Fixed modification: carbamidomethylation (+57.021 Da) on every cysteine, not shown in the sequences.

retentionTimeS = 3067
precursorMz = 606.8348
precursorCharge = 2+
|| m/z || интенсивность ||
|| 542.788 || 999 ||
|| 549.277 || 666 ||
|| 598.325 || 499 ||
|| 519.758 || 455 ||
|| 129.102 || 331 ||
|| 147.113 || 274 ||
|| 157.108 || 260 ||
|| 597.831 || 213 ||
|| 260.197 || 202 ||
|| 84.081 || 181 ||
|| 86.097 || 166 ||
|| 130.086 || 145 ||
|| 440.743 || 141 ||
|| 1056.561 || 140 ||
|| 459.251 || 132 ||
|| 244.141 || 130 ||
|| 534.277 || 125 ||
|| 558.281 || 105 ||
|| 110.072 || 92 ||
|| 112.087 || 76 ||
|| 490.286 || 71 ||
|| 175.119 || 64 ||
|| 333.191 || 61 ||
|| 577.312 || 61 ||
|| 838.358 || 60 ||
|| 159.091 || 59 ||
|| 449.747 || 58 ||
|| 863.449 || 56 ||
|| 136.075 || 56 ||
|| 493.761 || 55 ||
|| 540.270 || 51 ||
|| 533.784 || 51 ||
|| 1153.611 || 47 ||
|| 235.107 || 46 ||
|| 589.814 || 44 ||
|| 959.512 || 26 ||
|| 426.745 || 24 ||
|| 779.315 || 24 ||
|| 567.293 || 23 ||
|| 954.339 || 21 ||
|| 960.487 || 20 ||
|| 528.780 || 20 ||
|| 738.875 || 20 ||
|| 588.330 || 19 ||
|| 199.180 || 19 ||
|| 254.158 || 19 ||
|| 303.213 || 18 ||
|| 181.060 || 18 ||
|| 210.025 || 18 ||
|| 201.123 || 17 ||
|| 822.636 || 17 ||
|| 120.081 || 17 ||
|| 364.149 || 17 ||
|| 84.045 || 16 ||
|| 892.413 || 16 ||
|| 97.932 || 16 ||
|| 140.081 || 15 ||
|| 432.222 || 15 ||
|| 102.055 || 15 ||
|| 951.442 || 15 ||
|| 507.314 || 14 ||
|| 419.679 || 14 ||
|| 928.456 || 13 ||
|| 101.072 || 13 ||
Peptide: RPPRPFEWK [0.95]
Modifications: none | Formula: C58H85N17O12 | Matched intensity: 36% | Protein: Uncharacterized protein (NEMVEDRAFT_v1g243450, A7S7W7) | Residues: 37-45 | Taxon: Nematostella vectensis | Order not fixed by the main ion series: P3-R4, P5-E7
Assignments: y1 at 147.113, y2 at 333.191, y7 at 959.512, y8 at 1056.561, y8(2+) at 528.780, b2 at 254.158, b4 at 507.314, b7(2+) at 440.743, b8(2+) at 533.784, y1-18 at 129.102, y1-17 at 130.086, b4-17 at 490.286, b7-17 at 863.449, p-18(2+) at 597.831, p-17(2+) at 598.325, Imm-E-18 at 84.045, Imm-K-17 at 84.081, Imm-E at 102.055, Imm-R-17 at 112.087, Imm-F at 120.081, Imm-W at 159.091

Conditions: Sample from Nematostella vectensis. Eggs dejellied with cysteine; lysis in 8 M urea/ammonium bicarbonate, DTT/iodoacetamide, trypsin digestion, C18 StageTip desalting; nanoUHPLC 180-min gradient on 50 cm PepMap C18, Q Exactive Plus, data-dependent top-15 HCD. Digestion enzyme: trypsin. Precursors were fragmented using HCD.